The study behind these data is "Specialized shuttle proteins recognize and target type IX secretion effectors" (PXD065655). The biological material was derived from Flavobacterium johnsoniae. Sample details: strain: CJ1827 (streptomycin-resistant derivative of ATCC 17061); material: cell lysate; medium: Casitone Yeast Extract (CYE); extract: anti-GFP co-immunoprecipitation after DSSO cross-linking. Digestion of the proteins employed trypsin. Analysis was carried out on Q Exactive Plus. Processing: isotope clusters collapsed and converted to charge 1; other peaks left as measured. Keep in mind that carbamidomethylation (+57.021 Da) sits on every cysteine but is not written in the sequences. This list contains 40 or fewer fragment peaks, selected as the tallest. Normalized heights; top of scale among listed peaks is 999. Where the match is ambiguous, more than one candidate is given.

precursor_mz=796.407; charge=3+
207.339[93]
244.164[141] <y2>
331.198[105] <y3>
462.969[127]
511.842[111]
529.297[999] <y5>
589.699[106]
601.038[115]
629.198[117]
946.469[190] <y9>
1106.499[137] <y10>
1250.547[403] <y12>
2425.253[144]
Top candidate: GTKPLIITNAQGSCGCTVPTSPK
Confidence: very likely, 90%
Modified residues: only the fixed ones
Theoretical neutral mass: 2386.1985 Da
Intensity explained: 71%
Source protein: DUF1573 domain-containing protein (SAMN05444388_101189, A0A1M5FZN7)
Organism: Flavobacterium johnsoniae
Observed mass: 2386.199 Da